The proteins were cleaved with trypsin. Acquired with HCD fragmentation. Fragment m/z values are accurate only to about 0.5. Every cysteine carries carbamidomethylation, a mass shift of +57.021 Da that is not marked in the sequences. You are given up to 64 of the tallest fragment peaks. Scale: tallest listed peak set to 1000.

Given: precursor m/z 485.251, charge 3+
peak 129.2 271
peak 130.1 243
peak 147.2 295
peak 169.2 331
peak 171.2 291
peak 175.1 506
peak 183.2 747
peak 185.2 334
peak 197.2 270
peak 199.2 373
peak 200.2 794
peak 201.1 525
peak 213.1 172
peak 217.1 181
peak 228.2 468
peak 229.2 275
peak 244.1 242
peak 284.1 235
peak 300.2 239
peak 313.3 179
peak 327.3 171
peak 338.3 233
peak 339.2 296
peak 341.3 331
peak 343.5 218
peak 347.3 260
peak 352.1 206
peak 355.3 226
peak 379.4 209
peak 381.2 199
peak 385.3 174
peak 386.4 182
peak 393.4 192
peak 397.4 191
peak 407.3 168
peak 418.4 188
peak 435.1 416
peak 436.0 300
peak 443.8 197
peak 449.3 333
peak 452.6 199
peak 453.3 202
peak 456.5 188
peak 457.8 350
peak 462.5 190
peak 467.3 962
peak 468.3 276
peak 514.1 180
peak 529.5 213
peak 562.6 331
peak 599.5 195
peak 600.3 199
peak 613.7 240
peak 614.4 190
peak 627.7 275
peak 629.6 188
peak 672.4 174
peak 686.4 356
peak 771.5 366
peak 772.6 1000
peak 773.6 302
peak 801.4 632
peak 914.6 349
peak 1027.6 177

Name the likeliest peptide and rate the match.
{"AQLNLLDSHDTAR": 0.99}

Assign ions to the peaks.
b2 200.2 | b2-NH3 183.2 | y7 801.4 | y1 175.1 | y2-H2O 228.2 | y6 686.4 | y8++ 457.8 | y8 914.6 | y3 347.3 | y5 599.5 | b3 313.3 | y9 1027.6 | b6++ 327.3

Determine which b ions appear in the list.
b2, b3 and b6.

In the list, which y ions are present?
y1, y3, y5, y6, y7, y8 and y9.

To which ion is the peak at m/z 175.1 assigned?
The annotation at m/z 175.1 is y1, which stands for the last residue (R), charge 1+.